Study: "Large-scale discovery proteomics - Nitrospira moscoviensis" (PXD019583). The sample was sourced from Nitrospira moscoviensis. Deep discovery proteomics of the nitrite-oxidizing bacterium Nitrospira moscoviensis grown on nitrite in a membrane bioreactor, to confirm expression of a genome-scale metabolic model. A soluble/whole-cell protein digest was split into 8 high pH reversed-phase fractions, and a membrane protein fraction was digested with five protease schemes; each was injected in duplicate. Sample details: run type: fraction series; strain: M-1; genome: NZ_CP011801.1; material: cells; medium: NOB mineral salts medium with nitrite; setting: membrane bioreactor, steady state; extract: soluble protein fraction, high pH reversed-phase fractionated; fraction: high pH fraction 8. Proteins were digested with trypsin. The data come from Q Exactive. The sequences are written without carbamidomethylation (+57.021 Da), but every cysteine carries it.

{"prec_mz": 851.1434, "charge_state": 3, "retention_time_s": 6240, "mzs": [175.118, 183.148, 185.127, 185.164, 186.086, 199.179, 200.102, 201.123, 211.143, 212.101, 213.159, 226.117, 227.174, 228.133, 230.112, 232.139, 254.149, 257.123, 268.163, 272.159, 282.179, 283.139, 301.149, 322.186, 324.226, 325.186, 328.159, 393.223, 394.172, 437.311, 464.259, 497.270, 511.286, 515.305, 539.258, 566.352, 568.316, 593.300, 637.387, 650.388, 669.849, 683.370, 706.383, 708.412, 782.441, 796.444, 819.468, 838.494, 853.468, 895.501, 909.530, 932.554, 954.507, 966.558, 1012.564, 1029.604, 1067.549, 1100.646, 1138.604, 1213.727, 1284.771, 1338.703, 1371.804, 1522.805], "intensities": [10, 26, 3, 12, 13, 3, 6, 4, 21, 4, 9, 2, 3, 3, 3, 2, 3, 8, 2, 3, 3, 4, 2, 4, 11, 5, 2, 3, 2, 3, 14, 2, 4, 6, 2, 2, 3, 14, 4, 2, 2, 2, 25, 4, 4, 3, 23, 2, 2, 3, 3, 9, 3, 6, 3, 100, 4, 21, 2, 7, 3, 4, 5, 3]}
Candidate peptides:
#1 GQAQTAGPIKDLSALAPLLIEAAFR	confident, 99%
Elemental formula: C115H191N31O34; Mass error: -3.4 ppm; Matched intensity: 83%; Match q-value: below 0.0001; From protein: DUF4136 domain-containing protein (NITMOv2_0893, A0A0K2G8P2); Location: 162-186; Taxon: Nitrospira moscoviensis; Observed mass: 2550.408 Da; Order taken from the database: G1-Q2, Q4-D11
Ion assignments:
175.118	y1
183.148	int(PI-CO)
185.127	int(AL)
186.086	b2
199.179	int(LL-CO)
200.102	int(QA)
201.123	int(LS)
211.143	int(PI)
212.101	int(QT-H2O)
226.117	int(AGP)
227.174	int(LL)
230.112	int(QT)
254.149	int(LSA-H2O)
257.123	b3
268.163	int(GPI)
272.159	int(LSA)
282.179	int(LAP)
283.139	int(AQT-H2O)
301.149	int(AQT)
322.186	y2
324.226	int(PLL)
328.159	int(QAQ)
393.223	y3
437.311	int(PLLI)
464.259	y4
515.305	y9^2+
539.258	b6-H2O
566.352	int(PLLIE)
593.300	y5
637.387	int(PLLIEA)
669.849	b14^2+
706.383	y6
819.468	y7
932.554	y8
1029.604	y9
1067.549	b11
1100.646	y10
1213.727	y11
1284.771	y12
1338.703	b14
1371.804	y13
1522.805	b16